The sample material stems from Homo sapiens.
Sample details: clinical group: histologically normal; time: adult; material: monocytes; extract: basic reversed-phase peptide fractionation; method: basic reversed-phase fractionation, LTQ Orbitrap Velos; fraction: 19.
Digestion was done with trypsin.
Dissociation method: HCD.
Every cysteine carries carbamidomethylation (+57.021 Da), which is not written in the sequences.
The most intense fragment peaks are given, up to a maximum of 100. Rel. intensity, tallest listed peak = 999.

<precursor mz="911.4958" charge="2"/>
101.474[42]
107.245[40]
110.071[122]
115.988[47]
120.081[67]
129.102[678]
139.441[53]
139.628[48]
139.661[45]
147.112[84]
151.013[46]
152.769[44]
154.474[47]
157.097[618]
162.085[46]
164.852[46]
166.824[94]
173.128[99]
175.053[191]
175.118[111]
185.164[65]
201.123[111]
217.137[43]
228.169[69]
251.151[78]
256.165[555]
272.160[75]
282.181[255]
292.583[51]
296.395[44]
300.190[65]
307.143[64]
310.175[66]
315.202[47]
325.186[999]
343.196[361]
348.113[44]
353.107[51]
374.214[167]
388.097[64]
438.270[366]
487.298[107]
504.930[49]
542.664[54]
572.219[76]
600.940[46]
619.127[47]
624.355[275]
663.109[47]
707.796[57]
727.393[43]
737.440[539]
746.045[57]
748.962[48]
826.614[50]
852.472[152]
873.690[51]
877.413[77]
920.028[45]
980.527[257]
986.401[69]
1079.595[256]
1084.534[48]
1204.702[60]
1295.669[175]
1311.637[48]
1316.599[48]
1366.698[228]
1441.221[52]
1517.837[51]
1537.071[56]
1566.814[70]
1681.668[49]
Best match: [+43.0058]-LVSLASEVQDLHLAQR
ID confidence: 0.99
Calculated monoisotopic mass: 1820.9745 Da | Mass error: +1.4 ppm | Cleavages seen: 13 of 15 | Protein match: Membrane-bound acylglycerophosphatidylinositol O-acyltransferase MBOAT7 (MBOAT7, Q96N66) | Protein's organism: Homo sapiens | Neutral mass: 1820.977 Da | Order not fixed by the main ion series: S6-E7, A14-Q15
Annotation: 110.07 imm(H), 129.10 a(1), 157.10 b(1), 173.13 int SL-CO, 175.12 y(1), 201.12 int SL, 228.17 a(2), 251.15 int LH, 256.17 b(2), 272.16 int SLA, 282.18 int VSL-H2O, 300.19 int VSL, 315.20 a(3), 325.19 b(3)-H2O, 343.20 b(3), 374.21 y(3), 438.27 b(4)-H2O, 487.30 y(4), 624.36 y(5), 737.44 y(6), 852.47 y(7), 980.53 y(8), 1079.60 y(9), 1295.67 y(11), 1366.70 y(12), 1566.81 y(14)